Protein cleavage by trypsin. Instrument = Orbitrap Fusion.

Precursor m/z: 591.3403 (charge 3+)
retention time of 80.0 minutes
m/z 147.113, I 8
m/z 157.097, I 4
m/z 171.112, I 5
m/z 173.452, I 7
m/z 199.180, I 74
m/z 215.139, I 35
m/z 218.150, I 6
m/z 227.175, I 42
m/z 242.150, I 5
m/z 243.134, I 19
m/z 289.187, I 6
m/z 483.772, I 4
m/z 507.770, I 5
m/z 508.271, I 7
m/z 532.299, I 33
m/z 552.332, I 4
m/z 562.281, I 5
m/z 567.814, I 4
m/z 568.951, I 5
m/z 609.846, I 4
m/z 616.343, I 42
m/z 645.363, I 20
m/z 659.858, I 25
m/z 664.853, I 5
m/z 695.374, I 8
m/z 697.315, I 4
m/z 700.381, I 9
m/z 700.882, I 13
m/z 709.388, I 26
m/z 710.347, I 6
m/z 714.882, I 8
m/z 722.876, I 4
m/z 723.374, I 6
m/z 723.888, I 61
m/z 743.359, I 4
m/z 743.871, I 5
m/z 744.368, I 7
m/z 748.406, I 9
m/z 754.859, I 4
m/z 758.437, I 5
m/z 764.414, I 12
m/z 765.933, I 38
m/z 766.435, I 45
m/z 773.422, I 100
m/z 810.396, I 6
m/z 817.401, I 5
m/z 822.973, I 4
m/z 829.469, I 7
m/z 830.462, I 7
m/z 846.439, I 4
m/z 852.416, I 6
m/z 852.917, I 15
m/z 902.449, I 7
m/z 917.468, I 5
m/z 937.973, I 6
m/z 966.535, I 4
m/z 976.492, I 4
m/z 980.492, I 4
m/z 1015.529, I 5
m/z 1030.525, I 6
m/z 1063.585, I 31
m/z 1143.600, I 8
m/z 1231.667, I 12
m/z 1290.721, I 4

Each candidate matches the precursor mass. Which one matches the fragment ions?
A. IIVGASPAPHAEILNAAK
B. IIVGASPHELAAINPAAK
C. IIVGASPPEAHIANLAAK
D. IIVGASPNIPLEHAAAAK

A, sequence IIVGASPAPHAEILNAAK. Matched b and y fragment ions: 18 for A, 11 for B, 11 for C and 11 for D.

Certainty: 99%
Peak identities:
m/z 147.113: y1
m/z 218.150: y2
m/z 289.187: y3
m/z 758.437: y7
m/z 829.469: y8
m/z 966.535: y9
m/z 483.772: y9 2+
m/z 1063.585: y10
m/z 532.299: y10 2+
m/z 567.814: y11 2+
m/z 1231.667: y12
m/z 616.343: y12 2+
m/z 659.858: y13 2+
m/z 695.374: y14 2+
m/z 723.888: y15 2+
m/z 773.422: y16 2+
m/z 227.175: b2
m/z 1143.600: b12
m/z 714.882: y15-H2O 2+
m/z 764.414: y16-H2O 2+
m/z 199.180: a2
m/z 157.097: int VG
m/z 215.139: int EI-CO
m/z 243.134: int EI